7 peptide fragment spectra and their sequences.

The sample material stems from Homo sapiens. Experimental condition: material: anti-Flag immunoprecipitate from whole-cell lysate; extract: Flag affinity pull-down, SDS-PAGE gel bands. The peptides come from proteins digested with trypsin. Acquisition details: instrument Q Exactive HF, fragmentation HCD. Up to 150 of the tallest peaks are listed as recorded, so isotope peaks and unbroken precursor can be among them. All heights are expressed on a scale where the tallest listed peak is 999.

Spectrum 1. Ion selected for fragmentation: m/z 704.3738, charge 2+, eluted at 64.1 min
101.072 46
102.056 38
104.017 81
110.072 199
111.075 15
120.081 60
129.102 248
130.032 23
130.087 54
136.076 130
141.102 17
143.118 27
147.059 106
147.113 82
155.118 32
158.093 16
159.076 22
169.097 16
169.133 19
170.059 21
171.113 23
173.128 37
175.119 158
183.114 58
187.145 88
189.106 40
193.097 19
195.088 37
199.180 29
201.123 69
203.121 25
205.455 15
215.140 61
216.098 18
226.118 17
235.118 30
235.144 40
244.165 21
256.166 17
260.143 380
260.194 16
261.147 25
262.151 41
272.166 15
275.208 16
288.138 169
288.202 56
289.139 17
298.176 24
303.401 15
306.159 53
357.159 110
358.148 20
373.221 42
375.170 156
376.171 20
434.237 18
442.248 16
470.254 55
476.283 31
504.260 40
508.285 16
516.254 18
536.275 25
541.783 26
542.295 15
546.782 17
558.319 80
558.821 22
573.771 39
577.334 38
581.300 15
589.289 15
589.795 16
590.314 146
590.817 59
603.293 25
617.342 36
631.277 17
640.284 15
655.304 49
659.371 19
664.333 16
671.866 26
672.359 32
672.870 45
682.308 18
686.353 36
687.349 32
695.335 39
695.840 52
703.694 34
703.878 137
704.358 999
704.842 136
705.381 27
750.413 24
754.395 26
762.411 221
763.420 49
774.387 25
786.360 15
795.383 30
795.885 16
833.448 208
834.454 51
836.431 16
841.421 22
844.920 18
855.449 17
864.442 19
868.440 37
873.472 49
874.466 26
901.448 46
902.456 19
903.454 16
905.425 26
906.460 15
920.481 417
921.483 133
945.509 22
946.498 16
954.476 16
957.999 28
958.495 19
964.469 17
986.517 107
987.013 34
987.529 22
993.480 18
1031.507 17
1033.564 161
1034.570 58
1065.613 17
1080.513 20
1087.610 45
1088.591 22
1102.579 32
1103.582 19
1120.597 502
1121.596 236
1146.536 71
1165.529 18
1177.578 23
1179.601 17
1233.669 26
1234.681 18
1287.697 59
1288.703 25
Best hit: C(pam)LSLSAGQTTLSR (confidence 90%)
Fragment matches:
y1: 175.119
y2: 262.151
y4: 476.283
y5: 577.334
y7: 762.411
y8: 833.448
y9: 920.481
y10: 1033.564
y11: 1120.597
y12: 1233.669
y12^2: 617.342
b2: 288.138
b3: 375.170
y1-NH3: 158.093
y10-H2O^2: 508.285
y11-H2O: 1102.579
b3-H2O: 357.159
a1: 147.059
a2: 260.143
internal-SA: 159.076
internal-LS-CO: 173.128
internal-LS-H2O: 183.114
internal-TL-CO: 187.145
internal-LS: 201.123
internal-TL: 215.140
internal-SAG: 216.098
imm. Q: 101.072
a2 iso1: 261.147
b2 iso1: 289.139
b3 iso1: 376.171
y7 iso1: 763.420
y8 iso1: 834.454
y9 iso1: 921.483
y10 iso1: 1034.570
y11-H2O iso1: 1103.582
y11 iso1: 1121.596
y12 iso1: 1234.681

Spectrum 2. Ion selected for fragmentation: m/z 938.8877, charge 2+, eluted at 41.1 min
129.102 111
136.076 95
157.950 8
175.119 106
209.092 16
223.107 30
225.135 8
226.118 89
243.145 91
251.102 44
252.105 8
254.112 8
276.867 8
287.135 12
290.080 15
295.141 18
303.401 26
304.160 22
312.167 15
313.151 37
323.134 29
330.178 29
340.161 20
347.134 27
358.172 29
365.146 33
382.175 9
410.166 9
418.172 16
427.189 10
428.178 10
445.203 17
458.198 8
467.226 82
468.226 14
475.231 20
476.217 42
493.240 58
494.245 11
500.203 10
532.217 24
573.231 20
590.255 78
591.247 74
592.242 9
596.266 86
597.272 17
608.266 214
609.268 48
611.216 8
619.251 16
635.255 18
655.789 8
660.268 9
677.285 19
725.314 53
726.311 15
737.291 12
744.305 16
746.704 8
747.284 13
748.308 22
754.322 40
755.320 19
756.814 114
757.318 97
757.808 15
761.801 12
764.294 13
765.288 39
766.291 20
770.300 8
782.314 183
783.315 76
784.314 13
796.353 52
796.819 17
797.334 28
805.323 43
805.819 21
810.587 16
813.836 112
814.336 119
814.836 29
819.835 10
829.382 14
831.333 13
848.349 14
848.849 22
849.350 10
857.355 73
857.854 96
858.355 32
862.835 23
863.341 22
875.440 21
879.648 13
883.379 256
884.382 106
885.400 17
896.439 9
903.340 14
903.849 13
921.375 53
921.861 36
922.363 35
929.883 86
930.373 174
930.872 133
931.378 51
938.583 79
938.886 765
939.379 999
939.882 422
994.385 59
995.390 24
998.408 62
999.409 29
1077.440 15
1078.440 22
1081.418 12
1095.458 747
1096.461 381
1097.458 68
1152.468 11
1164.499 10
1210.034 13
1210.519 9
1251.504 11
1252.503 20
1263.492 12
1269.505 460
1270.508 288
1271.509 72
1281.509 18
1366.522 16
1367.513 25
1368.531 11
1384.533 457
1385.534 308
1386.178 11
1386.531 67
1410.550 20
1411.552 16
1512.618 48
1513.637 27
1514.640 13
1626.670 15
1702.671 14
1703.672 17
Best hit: YSNKDC(pam)PDSAEEYER (confidence 99%)
Fragment matches:
y1: 175.119
y2: 304.160
y3: 467.226
y4: 596.266
y5: 725.314
y6: 796.353
y7: 883.379
y8: 998.408
y9: 1095.458
y10: 1269.505
y10^2: 635.255
y11: 1384.533
y12: 1512.618
y12^2: 756.814
y13: 1626.670
y13^2: 813.836
y14^2: 857.355
b2: 251.102
b3: 365.146
b4: 493.240
b5: 608.266
b6: 782.314
b8: 994.385
b9: 1081.418
b10: 1152.468
b11: 1281.509
b12: 1410.550
b14: 1702.671
y2-NH3: 287.135
y9-H2O: 1077.440
y9-NH3: 1078.440
y10-H2O: 1251.504
y11-H2O: 1366.522
y11-NH3: 1367.513
y12-NH3^2: 748.308
y13-NH3^2: 805.323
y14-H2O^2: 848.349
y14-NH3^2: 848.849
b3-H2O: 347.134
b4-H2O: 475.231
b4-NH3: 476.217
b5-H2O: 590.255
b5-NH3: 591.247
b6-H2O: 764.294
b6-NH3: 765.288
b9-H2O^2: 532.217
b11-H2O: 1263.492
a2: 223.107
a6: 754.322
prec-H2O^2: 929.883
prec-NH3^2: 930.373
prec^2: 938.886
internal-NK: 243.145
internal-DC(pam): 290.080
internal-SNK-H2O: 312.167
internal-SNK: 330.178
internal-NKD: 358.172
internal-KDC(pam): 418.172
internal-SNKD: 445.203
imm. Y: 136.076
b2 iso1: 252.105
y3 iso1: 468.226
b4 iso1: 494.245
y4 iso1: 597.272
b5 iso1: 609.268
y5 iso1: 726.311
a6 iso1: 755.320
y12^2 iso1: 757.318
b6-NH3 iso1: 766.291
b6 iso1: 783.315
b6 iso2: 784.314
y13-NH3^2 iso1: 805.819
y13^2 iso1: 814.336
y13^2 iso2: 814.836
y14-NH3^2 iso1: 849.350
y14^2 iso1: 857.854
y14^2 iso2: 858.355
y7 iso1: 884.382
prec-NH3^2 iso1: 930.872
prec-NH3^2 iso2: 931.378
b8 iso1: 995.390
y8 iso1: 999.409
y9 iso1: 1096.461
y9 iso2: 1097.458
y10 iso1: 1270.508
y10 iso2: 1271.509
y11 iso1: 1385.534
y11 iso2: 1386.531
b12 iso1: 1411.552
b14 iso1: 1703.672

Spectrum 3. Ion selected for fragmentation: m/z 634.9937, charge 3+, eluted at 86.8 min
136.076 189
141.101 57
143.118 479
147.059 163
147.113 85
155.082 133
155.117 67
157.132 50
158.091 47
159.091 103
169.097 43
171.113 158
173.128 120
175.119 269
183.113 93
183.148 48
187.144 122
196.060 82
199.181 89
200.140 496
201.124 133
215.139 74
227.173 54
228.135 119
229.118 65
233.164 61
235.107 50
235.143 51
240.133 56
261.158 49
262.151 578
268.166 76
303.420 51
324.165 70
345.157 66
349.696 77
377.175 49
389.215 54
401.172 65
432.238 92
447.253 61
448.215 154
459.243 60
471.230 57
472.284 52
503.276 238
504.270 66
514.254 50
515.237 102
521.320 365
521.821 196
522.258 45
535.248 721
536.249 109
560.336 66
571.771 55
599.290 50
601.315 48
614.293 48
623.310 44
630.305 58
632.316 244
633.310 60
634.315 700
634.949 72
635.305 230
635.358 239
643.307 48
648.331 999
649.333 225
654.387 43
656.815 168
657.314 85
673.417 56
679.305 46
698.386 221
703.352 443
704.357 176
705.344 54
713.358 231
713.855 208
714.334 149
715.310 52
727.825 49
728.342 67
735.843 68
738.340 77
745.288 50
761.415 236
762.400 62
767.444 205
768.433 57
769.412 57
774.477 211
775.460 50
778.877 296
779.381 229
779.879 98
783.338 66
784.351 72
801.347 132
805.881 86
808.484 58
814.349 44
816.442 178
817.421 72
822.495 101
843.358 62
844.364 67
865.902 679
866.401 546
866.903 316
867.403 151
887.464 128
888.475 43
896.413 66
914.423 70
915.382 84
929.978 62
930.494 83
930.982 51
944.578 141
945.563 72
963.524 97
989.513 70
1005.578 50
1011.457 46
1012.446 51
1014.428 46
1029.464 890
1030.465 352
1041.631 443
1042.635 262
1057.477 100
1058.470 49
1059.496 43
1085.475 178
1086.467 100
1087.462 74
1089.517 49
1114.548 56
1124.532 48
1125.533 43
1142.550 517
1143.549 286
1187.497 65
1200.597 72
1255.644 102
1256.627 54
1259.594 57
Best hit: SVHFQDSLDLILSADSR (confidence 99%)
Fragment matches:
y1: 175.119
y2: 262.151
y3: 377.175
y4: 448.215
y5: 535.248
y6: 648.331
y7: 761.415
y9: 989.513
b3: 324.165
b4: 471.230
b5: 599.290
b6: 714.334
b7: 801.347
b8: 914.423
b9: 1029.464
b9^2: 515.237
b10: 1142.550
b10^2: 571.771
b11: 1255.644
y1-NH3: 158.091
b2-H2O: 169.097
b7-H2O: 783.338
b8-H2O: 896.413
b9-H2O: 1011.457
b9-NH3: 1012.446
b10-H2O: 1124.532
a10: 1114.548
y5 iso1: 536.249
y6 iso1: 649.333
b9 iso1: 1030.465
b10-H2O iso1: 1125.533
b10 iso1: 1143.549

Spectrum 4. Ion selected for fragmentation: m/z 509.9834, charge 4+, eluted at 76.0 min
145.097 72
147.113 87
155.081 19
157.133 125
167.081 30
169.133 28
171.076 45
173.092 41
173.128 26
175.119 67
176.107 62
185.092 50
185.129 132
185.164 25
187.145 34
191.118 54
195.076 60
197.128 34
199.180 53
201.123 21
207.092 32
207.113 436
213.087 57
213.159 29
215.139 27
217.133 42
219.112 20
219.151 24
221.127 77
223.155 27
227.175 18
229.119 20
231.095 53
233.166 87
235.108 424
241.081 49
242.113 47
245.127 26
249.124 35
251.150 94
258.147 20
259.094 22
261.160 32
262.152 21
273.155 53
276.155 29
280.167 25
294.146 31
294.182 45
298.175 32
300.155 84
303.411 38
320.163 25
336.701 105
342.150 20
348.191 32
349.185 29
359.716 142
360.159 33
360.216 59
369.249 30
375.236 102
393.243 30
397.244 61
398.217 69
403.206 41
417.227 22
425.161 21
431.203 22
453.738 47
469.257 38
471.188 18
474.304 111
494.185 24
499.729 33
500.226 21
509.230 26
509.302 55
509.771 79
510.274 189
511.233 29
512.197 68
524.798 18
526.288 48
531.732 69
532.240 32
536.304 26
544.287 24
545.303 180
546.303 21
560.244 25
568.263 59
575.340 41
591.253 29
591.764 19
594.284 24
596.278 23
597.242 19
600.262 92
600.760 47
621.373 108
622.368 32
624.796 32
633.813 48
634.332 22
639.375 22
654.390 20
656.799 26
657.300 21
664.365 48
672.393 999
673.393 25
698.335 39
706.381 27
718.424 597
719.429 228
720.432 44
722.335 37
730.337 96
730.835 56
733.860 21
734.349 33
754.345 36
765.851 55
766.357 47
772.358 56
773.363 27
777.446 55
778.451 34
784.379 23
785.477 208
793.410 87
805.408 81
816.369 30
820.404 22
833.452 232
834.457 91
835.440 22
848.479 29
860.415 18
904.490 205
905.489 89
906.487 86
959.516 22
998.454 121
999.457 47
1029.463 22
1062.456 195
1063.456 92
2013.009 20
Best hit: EEFTAFLHPEEFEHM(ox)K (confidence 90%)
Fragment matches:
y1: 147.113
y2: 294.146
y3: 431.203
y4: 560.244
y8: 1062.456
y8^2: 531.732
y9^2: 600.262
y10^2: 656.799
y11^2: 730.337
y12^2: 765.851
y13^2: 816.369
b2: 259.094
y6-CH4SO: 772.358
y8-CH4SO: 998.454
y8-CH4SO^2: 499.729
y9-CH4SO^2: 568.263
y9-H2O^2: 591.253
y11-CH4SO^2: 698.335
y13-CH4SO^2: 784.379
b2-H2O: 241.081
a2: 231.095
y8-CH4SO^2 iso1: 500.226
y9^2 iso1: 600.760
y10^2 iso1: 657.300
y11^2 iso1: 730.835
y12^2 iso1: 766.357
y6-CH4SO iso1: 773.363
y8-CH4SO iso1: 999.457
y8 iso1: 1063.456

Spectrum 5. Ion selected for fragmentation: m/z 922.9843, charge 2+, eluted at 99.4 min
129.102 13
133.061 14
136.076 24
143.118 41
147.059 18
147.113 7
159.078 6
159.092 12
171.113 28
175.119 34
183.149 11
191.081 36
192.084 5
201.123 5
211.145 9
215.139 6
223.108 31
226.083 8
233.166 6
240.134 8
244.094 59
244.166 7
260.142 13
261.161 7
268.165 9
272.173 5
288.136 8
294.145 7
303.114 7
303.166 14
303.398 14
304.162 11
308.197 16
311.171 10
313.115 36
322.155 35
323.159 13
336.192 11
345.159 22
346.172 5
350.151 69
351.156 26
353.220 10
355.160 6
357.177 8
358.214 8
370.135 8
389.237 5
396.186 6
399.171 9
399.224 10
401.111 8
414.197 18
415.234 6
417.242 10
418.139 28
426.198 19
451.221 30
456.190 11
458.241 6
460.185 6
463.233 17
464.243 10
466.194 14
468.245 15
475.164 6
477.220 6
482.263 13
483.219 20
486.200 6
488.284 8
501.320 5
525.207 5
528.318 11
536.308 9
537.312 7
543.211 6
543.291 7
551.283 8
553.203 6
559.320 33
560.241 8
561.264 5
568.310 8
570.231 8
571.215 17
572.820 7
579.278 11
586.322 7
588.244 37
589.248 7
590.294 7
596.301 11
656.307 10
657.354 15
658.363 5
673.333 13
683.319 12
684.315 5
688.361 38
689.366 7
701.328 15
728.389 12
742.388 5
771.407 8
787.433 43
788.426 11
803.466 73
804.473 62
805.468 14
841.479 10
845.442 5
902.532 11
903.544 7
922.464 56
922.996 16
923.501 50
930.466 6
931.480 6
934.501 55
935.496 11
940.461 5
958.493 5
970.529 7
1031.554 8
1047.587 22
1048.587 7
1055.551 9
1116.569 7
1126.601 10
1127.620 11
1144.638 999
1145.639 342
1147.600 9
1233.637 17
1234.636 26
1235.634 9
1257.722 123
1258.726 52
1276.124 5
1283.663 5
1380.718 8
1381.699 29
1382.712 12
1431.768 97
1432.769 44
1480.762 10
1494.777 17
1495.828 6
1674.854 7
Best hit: GIDQC(pam)IPLFVEAALER (confidence 99%)
Fragment matches:
y1: 175.119
y2: 304.162
y3: 417.242
y4: 488.284
y5: 559.320
y6: 688.361
y7: 787.433
y8: 934.501
y9: 1047.587
y10: 1144.638
y10^2: 572.820
y11: 1257.722
y12: 1431.768
y14: 1674.854
b2: 171.113
b4: 414.197
b5: 588.244
b6: 701.328
y10-NH3: 1127.620
y13-H2O^2: 771.407
b4-H2O: 396.186
b5-H2O: 570.231
b5-NH3: 571.215
b6-H2O: 683.319
a2: 143.118
a6: 673.333
internal-IP-CO: 183.149
internal-IP: 211.145
internal-LF-CO: 233.166
internal-DQ: 244.094
internal-C(pam)I-CO: 260.142
internal-LF: 261.161
internal-C(pam)I: 288.136
internal-QC(pam): 303.114
internal-IDQ: 357.177
internal-PLF: 358.214
internal-DQC(pam): 418.139
internal-PLFVE: 586.322
b5 iso1: 589.248
y6 iso1: 689.366
y8 iso1: 935.496
y9 iso1: 1048.587
y10 iso1: 1145.639
y11 iso1: 1258.726
y12 iso1: 1432.769

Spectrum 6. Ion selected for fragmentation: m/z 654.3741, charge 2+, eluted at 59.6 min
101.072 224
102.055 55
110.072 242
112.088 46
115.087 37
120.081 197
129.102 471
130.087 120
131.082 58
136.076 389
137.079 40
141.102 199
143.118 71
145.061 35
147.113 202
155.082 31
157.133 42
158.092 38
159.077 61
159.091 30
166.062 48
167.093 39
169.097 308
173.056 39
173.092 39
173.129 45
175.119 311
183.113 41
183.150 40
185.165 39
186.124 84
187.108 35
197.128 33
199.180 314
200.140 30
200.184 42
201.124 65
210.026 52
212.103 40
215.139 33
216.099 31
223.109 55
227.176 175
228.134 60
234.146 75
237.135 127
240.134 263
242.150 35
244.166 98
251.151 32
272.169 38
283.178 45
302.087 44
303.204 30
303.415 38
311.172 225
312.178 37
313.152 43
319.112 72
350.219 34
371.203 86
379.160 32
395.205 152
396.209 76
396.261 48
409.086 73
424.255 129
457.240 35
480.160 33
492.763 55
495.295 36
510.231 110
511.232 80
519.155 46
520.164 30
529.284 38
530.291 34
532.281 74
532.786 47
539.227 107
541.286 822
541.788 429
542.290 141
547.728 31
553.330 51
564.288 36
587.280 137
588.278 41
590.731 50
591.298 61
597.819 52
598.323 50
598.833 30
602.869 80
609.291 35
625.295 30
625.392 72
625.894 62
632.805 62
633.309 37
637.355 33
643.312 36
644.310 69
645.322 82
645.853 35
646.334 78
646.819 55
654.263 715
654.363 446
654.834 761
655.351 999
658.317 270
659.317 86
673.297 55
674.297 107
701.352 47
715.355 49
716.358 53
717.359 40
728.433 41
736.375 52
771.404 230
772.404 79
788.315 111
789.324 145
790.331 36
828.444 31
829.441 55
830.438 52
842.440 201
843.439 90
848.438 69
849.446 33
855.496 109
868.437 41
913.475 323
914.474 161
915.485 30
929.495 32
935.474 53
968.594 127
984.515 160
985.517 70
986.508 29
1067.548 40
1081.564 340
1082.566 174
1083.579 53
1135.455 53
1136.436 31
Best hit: ILPAAALASEHSK (confidence 99%)
Fragment matches:
y1: 147.113
y2: 234.146
y3: 371.203
y5: 587.280
y6: 658.317
y7: 771.404
y8: 842.440
y9: 913.475
y9^2: 457.240
y10: 984.515
y10^2: 492.763
y11: 1081.564
y11^2: 541.286
b2: 227.176
y1-H2O: 129.102
y1-NH3: 130.087
y11-H2O^2: 532.281
a2: 199.180
prec-NH3^2: 645.853
internal-PAA: 240.134
internal-PAAA: 311.172
internal-PAAAL: 424.255
internal-PAAALA: 495.295
imm. E: 102.055
imm. H: 110.072
a2 iso1: 200.184
internal-PAAA iso1: 312.178
y11-H2O^2 iso1: 532.786
y11^2 iso1: 541.788
y11^2 iso2: 542.290
y5 iso1: 588.278
y6 iso1: 659.317
y7 iso1: 772.404
y8 iso1: 843.439
y9 iso1: 914.474
y9 iso2: 915.485
y10 iso1: 985.517
y11 iso1: 1082.566

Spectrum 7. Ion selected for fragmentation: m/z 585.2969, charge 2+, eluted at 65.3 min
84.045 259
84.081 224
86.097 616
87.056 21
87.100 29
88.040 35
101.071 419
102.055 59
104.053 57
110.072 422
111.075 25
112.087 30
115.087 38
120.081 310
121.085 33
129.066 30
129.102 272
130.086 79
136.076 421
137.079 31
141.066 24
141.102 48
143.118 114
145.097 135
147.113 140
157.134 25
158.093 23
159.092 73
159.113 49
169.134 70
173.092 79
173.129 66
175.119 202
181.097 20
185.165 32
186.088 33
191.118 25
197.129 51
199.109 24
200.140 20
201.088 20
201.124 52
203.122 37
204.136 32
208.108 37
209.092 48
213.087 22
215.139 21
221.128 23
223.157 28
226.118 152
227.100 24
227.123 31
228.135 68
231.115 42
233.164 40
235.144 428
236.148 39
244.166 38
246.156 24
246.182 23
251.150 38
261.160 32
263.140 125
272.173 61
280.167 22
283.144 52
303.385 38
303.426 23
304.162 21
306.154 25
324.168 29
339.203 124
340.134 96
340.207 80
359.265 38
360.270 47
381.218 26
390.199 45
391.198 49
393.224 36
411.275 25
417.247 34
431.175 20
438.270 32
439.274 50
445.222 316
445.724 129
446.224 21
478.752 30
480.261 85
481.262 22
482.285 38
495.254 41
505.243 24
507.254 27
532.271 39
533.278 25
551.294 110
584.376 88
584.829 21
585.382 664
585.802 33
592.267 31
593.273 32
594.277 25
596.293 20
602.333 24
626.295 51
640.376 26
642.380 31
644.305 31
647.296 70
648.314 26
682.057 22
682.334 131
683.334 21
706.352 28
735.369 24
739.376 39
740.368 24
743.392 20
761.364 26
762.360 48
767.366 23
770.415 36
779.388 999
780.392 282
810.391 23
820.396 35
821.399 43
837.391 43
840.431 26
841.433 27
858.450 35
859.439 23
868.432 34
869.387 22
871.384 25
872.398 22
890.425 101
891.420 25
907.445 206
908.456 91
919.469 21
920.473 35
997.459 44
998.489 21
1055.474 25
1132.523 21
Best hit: YVQPMASFAR (confidence 99%)
Fragment matches:
y1: 175.119
y2: 246.156
y3: 393.224
y4: 480.261
y5: 551.294
y6: 682.334
y7: 779.388
y7^2: 390.199
y8: 907.445
b2: 263.140
b3: 391.198
y1-NH3: 158.093
y7-NH3: 762.360
y8-NH3: 890.425
y8-H2O^2: 445.222
a2: 235.144
imm. Q-NH3: 84.045
imm. Q: 101.071
imm. M: 104.053
imm. R-NH3: 112.087
imm. F: 120.081
imm. Y: 136.076
imm. F iso1: 121.085
imm. Y iso1: 137.079
a2 iso1: 236.148
y8-H2O^2 iso1: 445.724
y8-H2O^2 iso2: 446.224
y4 iso1: 481.262
y6 iso1: 683.334
y7 iso1: 780.392
y8 iso1: 908.456